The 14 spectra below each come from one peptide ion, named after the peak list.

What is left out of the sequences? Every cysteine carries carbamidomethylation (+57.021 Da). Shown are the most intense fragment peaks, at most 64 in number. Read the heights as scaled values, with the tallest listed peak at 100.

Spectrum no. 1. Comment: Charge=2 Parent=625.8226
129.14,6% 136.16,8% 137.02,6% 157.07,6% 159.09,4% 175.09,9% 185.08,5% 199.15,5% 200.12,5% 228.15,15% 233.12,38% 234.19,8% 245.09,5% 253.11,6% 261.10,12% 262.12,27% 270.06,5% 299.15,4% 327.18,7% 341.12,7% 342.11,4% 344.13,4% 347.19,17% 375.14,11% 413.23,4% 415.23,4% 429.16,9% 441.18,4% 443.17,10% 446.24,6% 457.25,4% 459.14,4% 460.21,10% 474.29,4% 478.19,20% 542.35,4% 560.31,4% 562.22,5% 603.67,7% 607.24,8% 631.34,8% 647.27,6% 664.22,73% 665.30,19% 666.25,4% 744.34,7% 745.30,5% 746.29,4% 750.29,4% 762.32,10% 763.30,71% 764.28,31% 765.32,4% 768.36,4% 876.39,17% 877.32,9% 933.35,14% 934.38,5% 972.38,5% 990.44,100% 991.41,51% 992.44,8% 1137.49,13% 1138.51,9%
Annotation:
157.07: y1-H2O
175.09: y1
233.12: a2
245.09: y2-NH3
261.10: b2
262.12: y2
347.19: a4
375.14: b4
460.21: a5 or y4-H2O
478.19: y4
607.24: y5
647.27: y6-NH3
664.22: y6
665.30: y6 iso1
763.30: y7
764.28: y7 iso1
876.39: y8
877.32: y8 iso1
933.35: y9
934.38: y9 iso1
990.44: y10
991.41: y10 iso1
1137.49: y11
1138.51: y11 iso1
Likeliest peptide: LFGGLVGESESR (prob. 0.99)
Precursor mass error: +0.3 ppm; Protein's organism: Trichodesmium erythraeum; Neutral mass: 1249.631 Da

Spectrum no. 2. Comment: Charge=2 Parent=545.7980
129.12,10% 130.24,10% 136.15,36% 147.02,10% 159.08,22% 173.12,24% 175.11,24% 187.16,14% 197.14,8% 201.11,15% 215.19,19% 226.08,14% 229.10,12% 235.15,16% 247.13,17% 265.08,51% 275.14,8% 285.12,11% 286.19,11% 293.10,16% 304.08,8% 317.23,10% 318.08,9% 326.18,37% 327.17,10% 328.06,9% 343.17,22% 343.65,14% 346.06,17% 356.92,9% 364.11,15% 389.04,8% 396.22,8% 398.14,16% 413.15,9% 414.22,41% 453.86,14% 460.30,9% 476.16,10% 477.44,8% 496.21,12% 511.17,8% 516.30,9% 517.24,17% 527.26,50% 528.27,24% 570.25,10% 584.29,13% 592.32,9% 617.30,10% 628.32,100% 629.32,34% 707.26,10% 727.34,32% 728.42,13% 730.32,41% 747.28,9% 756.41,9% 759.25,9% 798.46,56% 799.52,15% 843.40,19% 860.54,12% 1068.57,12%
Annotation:
136.15: Imm-Y
175.11: y1
229.10: y2-NH3
265.08: a2
275.14: b2-H2O
293.10: b2
326.18: y3-NH3
343.17: y3
346.06: b3-H2O
364.11: b3
396.22: y4-H2O
414.22: y4
527.26: y5
628.32: y6
629.32: y6 iso1
727.34: y7
728.42: y7 iso1
730.32: b7-H2O
798.46: y8
799.52: y8 iso1
Likeliest peptide: EYAVTLAPAR (prob. 0.99)
Precursor mass error: -0.4 ppm; Protein's organism: Trichodesmium erythraeum; Neutral mass: 1089.581 Da

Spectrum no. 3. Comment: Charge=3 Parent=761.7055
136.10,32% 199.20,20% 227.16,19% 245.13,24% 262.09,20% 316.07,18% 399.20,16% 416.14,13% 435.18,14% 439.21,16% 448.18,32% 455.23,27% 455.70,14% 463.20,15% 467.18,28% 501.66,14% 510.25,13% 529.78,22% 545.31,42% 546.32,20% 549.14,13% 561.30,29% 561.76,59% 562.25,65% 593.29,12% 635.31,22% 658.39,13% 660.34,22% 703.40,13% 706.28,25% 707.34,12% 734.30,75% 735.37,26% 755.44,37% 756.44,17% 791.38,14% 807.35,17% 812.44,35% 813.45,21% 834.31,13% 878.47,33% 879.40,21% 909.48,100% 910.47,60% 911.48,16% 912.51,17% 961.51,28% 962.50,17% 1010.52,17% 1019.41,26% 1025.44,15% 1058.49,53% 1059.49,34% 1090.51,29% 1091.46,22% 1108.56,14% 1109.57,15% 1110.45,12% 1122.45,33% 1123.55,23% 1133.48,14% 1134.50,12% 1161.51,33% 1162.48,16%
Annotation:
245.13: a3 or y2-NH3
262.09: y2
416.14: b9 2+
439.21: a5
448.18: y3
467.18: b5
510.25: b11 2+
561.30: y4
562.25: y9 2+
593.29: a7
660.34: y5
703.40: b15 2+
734.30: b8
735.37: b8 iso1
807.35: y6
812.44: b17 2+
878.47: y7
879.40: y7 iso1
1019.41: b11
1025.44: y8
1090.51: b12
1091.46: b12 iso1
1122.45: y9
1123.55: y9 iso1
1161.51: b13
1162.48: b13 iso1
Likeliest peptide: ANSGHPGLPMGAAPM(ox)AFVLWDK (prob. 0.99)
Precursor mass error: -1.3 ppm; Protein's organism: Trichodesmium erythraeum; Neutral mass: 2282.095 Da

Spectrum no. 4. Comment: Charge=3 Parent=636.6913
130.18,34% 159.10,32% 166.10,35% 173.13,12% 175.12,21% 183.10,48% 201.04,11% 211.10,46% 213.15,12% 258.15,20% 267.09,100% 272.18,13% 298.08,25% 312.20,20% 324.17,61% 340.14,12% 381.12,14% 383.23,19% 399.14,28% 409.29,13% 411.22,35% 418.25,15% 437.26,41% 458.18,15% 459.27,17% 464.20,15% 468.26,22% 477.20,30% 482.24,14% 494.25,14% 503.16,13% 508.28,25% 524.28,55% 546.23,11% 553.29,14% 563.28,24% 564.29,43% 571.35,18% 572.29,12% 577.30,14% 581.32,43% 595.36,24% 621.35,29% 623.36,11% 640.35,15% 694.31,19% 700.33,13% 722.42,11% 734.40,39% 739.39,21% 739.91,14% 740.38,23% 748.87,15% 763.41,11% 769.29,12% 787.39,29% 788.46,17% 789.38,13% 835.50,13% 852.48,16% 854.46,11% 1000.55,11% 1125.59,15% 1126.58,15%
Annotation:
159.10: Imm-W
175.12: a2
258.15: y2-NH3
272.18: a3
383.23: b8-H2O 2+
503.16: y4
524.28: b5-H2O
563.28: y9 2+
595.36: b6-H2O
623.36: y5-NH3
640.35: y5
722.42: y6-NH3
739.39: y6
748.87: y13 2+
835.50: y7-NH3
852.48: y7
1125.59: y9
Likeliest peptide: TTPLEAGLSWLVHLDKK (prob. 0.90)
Precursor mass error: +0.2 ppm; Protein's organism: Trichodesmium erythraeum; Neutral mass: 1907.052 Da

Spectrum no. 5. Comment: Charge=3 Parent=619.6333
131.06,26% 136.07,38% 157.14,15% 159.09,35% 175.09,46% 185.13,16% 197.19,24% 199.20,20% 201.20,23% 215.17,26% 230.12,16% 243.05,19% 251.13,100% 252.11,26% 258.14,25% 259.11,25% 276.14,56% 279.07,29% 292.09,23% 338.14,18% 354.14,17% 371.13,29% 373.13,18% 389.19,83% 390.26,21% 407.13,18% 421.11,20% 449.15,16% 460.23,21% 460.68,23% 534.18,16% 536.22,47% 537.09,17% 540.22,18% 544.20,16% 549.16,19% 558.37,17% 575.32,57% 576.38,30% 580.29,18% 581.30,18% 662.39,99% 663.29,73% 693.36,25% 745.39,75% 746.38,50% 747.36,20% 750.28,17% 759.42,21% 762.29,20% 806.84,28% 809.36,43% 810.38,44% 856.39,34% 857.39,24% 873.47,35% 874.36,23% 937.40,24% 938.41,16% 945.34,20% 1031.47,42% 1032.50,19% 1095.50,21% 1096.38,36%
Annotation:
136.07: Imm-Y
159.09: Imm-W
175.09: y1
251.13: a2
258.14: y2-H2O
259.11: y2-NH3
276.14: y2
279.07: b2
389.19: y3
390.26: y3 iso1
407.13: b3
536.22: b4
537.09: b4 iso1
575.32: y4
662.39: y5
762.29: b6
809.36: y6
937.40: y7
938.41: y7 iso1
1095.50: y9
Likeliest peptide: DYQELLSAQM(ox)SWITR (prob. 0.99)
Precursor mass error: +0.3 ppm; Protein's organism: Trichodesmium erythraeum; Neutral mass: 1855.878 Da

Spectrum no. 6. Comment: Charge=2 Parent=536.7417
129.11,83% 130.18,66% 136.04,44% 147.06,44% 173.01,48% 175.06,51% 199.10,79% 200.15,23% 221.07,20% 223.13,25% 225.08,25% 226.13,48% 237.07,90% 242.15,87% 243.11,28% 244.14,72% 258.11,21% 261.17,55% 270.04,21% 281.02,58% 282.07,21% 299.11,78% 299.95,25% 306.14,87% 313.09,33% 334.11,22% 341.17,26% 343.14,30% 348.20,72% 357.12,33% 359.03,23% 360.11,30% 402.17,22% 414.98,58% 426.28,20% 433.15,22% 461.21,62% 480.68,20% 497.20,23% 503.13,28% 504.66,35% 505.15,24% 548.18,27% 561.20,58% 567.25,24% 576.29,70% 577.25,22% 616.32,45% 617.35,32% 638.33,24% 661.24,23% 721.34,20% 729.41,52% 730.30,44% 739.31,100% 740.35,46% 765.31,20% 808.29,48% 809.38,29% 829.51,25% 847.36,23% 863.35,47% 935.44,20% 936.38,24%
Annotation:
129.11: y1-H2O
136.04: Imm-Y
147.06: y1
261.17: y2
306.14: a2
334.11: b2
348.20: y3
461.21: y4
497.20: b3
576.29: y5
577.25: y5 iso1
721.34: y6-H2O
739.31: y6
740.35: y6 iso1
Likeliest peptide: M(ox)WYDLSNK (prob. 0.99)
Precursor mass error: -0.6 ppm; Protein's organism: Trichodesmium erythraeum; Neutral mass: 1071.469 Da

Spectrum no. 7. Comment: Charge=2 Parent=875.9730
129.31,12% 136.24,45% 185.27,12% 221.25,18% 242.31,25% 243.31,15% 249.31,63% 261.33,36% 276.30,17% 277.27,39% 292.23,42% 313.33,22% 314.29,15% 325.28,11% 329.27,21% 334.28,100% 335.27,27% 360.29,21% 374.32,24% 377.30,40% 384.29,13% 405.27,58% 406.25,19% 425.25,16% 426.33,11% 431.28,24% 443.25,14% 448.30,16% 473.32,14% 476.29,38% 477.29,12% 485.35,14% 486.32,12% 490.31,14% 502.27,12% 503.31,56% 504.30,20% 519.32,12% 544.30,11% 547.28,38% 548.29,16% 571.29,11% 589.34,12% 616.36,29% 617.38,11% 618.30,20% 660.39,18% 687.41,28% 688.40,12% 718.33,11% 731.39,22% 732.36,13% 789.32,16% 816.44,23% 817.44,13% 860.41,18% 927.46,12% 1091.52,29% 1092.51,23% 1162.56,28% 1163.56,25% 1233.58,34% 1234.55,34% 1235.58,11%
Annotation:
136.24: Imm-Y
249.31: a2
261.33: y2
277.27: b2
334.28: b3
374.32: y3
377.30: a4
405.27: b4
406.25: b4 iso1
485.35: y4-H2O
490.31: a5
503.31: y4
504.30: y4 iso1
571.29: b6-H2O
589.34: b6
616.36: y5
617.38: y5 iso1
660.39: b7
687.41: y6
688.40: y6 iso1
789.32: b8-H2O
816.44: y7
817.44: y7 iso1
927.46: y8-NH3
1091.52: y9
1092.51: y9 iso1
1162.56: y10
1163.56: y10 iso1
1233.58: y11
Likeliest peptide: LYGAIAAFQEAIEINK (prob. 0.99)
Precursor mass error: +0.7 ppm; Protein's organism: Trichodesmium erythraeum; Neutral mass: 1749.931 Da

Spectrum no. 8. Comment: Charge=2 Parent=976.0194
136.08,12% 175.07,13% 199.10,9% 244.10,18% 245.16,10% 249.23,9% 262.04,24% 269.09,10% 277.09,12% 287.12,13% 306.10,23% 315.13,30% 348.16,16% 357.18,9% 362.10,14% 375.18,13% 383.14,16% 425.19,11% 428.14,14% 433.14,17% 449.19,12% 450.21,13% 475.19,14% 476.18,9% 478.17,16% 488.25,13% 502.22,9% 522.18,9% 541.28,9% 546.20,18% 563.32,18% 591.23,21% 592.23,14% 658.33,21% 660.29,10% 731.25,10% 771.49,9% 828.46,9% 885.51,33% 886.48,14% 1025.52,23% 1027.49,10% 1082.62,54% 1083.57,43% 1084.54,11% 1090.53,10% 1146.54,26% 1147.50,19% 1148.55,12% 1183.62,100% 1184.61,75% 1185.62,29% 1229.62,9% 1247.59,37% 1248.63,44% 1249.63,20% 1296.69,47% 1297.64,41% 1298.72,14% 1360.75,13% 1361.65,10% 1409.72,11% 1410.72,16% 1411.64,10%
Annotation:
136.08: Imm-Y
175.07: y1
244.10: b3 or y2-H2O
262.04: y2
287.12: a4
315.13: b4
357.18: y3-H2O
375.18: y3
450.21: a5
478.17: b5
488.25: y4
563.32: a6
591.23: b6
658.33: y6
771.49: y7
828.46: y8
885.51: y9
886.48: y9 iso1
1146.54: y12
1147.50: y12 iso1
1229.62: y13-H2O
1247.59: y13
1360.75: y14
1361.65: y14 iso1
Likeliest peptide: GDAAYLITGGM(ox)GGLGLLISR (prob. 0.99)
Precursor mass error: -0.1 ppm; Protein's organism: Trichodesmium erythraeum; Neutral mass: 1950.024 Da

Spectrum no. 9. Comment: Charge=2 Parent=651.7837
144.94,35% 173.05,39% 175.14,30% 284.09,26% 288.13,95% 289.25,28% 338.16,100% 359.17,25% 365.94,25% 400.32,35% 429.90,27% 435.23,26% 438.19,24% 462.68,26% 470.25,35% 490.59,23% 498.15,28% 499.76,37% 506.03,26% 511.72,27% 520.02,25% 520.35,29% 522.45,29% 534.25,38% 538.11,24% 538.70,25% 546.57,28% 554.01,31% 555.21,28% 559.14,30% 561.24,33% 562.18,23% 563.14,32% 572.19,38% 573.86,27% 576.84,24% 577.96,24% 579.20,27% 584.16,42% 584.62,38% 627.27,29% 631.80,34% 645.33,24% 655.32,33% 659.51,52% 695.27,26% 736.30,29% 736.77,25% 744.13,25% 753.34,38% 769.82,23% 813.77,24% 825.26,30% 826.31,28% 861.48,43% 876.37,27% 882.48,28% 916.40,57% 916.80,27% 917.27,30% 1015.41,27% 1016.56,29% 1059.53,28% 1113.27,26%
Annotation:
173.05: b2
175.14: y1
288.13: b3
338.16: y2
359.17: a4
435.23: y3-H2O
736.30: y6-NH3
753.34: y6
916.40: y7
1015.41: y8
Likeliest peptide: TADVYNEGDYR (prob. 0.99)
Precursor mass error: +0.3 ppm; Protein's organism: Trichodesmium erythraeum; Neutral mass: 1301.553 Da

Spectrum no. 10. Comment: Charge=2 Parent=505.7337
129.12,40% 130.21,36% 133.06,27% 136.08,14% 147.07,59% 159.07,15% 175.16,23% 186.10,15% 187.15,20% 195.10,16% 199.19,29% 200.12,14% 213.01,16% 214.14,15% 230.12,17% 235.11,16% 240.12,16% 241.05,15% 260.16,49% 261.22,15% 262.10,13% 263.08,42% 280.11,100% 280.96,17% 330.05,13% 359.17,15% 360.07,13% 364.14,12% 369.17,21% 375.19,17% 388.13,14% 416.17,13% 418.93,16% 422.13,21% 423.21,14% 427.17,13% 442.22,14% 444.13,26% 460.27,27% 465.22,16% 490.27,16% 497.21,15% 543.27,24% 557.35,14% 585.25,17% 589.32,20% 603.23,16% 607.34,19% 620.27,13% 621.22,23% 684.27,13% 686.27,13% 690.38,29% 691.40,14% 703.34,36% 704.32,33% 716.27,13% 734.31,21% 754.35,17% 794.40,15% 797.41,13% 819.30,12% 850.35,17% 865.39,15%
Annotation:
129.12: y1-H2O
133.06: a1
147.07: y1
260.16: y2
280.11: a2
375.19: y3
422.13: b3
490.27: y4
589.32: y5
686.27: y6-NH3
703.34: y6
850.35: y7
Likeliest peptide: CFNVDDLK (prob. 0.99)
Precursor mass error: -1.0 ppm; Protein's organism: Trichodesmium erythraeum; Neutral mass: 1009.453 Da

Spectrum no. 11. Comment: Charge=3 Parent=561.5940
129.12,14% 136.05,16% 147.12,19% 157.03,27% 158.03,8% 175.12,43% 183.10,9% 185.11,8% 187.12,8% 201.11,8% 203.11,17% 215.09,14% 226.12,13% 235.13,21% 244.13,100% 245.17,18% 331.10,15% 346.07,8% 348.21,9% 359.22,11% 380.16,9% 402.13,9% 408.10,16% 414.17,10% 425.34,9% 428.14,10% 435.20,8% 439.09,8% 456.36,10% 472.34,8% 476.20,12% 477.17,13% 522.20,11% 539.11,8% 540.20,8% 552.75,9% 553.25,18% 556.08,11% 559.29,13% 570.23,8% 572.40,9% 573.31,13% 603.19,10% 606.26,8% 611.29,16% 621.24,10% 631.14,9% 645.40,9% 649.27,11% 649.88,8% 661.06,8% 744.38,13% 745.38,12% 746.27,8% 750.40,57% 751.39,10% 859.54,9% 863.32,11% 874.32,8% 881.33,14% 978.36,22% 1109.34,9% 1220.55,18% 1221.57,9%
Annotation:
129.12: y1-H2O
147.12: y1
175.12: a2
185.11: b2-H2O
203.11: b2
226.12: y2-H2O
244.13: y2
331.10: b3
359.22: y3
472.34: y4
559.29: b5
573.31: y5
606.26: b11 2+
611.29: y11 2+
874.32: y8
Likeliest peptide: SDQMPHIEGDTIDPK (prob. 0.99)
Precursor mass error: -0.9 ppm; Protein's organism: Trichodesmium erythraeum; Neutral mass: 1681.760 Da

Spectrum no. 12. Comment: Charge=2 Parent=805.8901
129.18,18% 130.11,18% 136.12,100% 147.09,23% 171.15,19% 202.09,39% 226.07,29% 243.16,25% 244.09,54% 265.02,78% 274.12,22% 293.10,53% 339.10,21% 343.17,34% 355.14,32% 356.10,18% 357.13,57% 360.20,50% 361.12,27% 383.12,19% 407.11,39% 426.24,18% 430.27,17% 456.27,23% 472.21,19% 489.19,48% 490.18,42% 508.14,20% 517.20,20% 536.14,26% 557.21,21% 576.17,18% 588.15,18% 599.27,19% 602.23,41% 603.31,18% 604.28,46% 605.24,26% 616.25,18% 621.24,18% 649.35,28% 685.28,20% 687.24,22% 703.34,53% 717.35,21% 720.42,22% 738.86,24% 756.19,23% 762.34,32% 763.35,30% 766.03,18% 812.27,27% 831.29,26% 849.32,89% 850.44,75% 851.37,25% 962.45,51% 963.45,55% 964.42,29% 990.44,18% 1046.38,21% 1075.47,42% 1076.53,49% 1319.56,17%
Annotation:
147.09: y1
265.02: a2
293.10: b2
343.17: y3-NH3
360.20: y3
407.11: b3
472.21: y4-NH3
489.19: y4
508.14: a4
536.14: b4
602.23: y5
603.31: y5 iso1
621.24: a5
649.35: b5
762.34: y6
831.29: b7-H2O or y7-H2O
849.32: y7
962.45: y8
1075.47: y9
Likeliest peptide: YENELLSCLENVK (prob. 0.99)
Precursor mass error: -0.1 ppm; Protein's organism: Trichodesmium erythraeum; Neutral mass: 1609.766 Da

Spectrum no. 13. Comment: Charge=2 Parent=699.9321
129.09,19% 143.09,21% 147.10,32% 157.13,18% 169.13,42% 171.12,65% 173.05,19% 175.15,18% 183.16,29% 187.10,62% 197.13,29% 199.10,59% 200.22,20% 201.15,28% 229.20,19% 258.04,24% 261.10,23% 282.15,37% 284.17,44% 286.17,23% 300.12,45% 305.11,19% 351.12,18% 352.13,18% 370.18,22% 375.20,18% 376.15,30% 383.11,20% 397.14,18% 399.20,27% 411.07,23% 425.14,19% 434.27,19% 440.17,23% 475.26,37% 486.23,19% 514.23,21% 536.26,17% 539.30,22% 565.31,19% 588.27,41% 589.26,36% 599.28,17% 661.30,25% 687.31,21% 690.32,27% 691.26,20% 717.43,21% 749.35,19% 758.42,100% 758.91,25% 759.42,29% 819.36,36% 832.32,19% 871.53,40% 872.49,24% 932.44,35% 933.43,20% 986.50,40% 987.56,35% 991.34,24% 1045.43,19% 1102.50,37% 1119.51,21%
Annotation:
129.09: y1-H2O
147.10: y1
171.12: a2
199.10: b2
282.15: b3-H2O
300.12: b3
305.11: y3
376.15: y4
475.26: y5
588.27: y6
758.42: y8
871.53: y9
872.49: y9 iso1
986.50: y10
Likeliest peptide: VVTLDIGLLVAGTK (prob. 0.99)
Precursor mass error: +0.2 ppm; Protein's organism: Trichodesmium erythraeum; Neutral mass: 1397.850 Da

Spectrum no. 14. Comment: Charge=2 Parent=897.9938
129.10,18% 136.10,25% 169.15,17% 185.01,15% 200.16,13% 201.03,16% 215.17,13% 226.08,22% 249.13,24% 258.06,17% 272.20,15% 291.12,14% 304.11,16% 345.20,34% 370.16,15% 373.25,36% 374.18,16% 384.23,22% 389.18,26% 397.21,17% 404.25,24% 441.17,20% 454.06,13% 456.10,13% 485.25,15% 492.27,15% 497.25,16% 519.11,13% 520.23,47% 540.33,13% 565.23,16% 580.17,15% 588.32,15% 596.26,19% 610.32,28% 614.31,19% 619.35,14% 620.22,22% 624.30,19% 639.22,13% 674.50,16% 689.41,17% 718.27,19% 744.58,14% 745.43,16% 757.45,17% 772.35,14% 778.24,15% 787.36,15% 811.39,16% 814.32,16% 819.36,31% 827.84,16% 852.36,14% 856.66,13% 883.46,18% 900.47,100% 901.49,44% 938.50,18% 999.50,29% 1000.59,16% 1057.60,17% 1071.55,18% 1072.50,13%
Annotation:
129.10: y1-H2O
249.13: a2
291.12: y3
404.25: y4
588.32: y6
689.41: y7
778.24: b7-H2O
883.46: y9-NH3
900.47: y9
901.49: y9 iso1
999.50: y10
1000.59: y10 iso1
Likeliest peptide: YLPAGFFVPNTAILGSK (prob. 0.90)
Precursor mass error: +0.8 ppm; Protein's organism: Trichodesmium erythraeum; Neutral mass: 1793.973 Da

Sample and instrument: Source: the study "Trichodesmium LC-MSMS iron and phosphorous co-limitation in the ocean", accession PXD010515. Organism of origin: Trichodesmium erythraeum IMS101. Proteins extracted, embedded in polyacrylamide tube gel, reduced, alkylated, trypsin digested, peptides extracted; label-free LC-MS/MS on Orbitrap Fusion. Sample conditions: strain: IMS101. Peptides were produced with trypsin as the protease. MS/MS acquired on Orbitrap Fusion. The fragment scans are low resolution (about ±0.5 m/z).